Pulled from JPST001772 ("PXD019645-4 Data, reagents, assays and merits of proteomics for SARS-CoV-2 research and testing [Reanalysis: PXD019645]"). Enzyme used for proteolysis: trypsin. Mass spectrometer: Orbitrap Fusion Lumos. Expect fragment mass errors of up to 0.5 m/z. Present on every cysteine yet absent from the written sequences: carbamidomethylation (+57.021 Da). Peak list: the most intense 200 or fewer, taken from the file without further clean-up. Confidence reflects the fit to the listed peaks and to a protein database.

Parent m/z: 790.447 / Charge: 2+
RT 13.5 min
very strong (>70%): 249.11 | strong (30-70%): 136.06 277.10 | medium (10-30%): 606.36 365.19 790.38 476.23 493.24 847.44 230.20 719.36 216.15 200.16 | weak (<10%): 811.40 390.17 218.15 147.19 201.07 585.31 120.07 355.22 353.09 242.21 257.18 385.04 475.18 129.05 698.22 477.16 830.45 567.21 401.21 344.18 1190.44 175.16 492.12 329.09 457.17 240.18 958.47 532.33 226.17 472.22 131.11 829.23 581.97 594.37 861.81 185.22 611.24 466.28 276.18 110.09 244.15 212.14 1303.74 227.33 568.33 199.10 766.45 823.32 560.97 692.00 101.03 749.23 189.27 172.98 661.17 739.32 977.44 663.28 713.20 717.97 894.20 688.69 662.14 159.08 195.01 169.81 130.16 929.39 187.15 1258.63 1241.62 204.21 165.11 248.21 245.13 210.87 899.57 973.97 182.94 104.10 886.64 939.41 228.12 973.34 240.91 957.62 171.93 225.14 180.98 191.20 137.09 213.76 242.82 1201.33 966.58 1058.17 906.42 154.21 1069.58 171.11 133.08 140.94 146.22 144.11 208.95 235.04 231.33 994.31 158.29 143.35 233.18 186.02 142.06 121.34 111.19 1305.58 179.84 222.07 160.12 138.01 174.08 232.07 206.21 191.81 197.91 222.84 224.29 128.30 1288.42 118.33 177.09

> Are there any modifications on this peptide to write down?
No, none to report.

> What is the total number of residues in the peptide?
13 residues in total.

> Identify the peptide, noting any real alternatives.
{"YILSQQQLLQFAK": "99%"}

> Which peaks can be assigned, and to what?
mz,ion
249.11,a2
277.10,b2
606.36,y5
365.19,y3
476.23,y4-NH3
493.24,y4
847.44,y7
719.36,y6
200.16,y2-H2O
390.17,b3
218.15,y2
147.19,y1
120.07,Imm-F
475.18,y4-H2O
129.05,y1-H2O
830.45,y7-NH3
958.47,y8-NH3
1303.74,y11

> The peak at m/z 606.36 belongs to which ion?
m/z 606.36 corresponds to y5, i.e. the last 5 residues (LQFAK), charge 1+.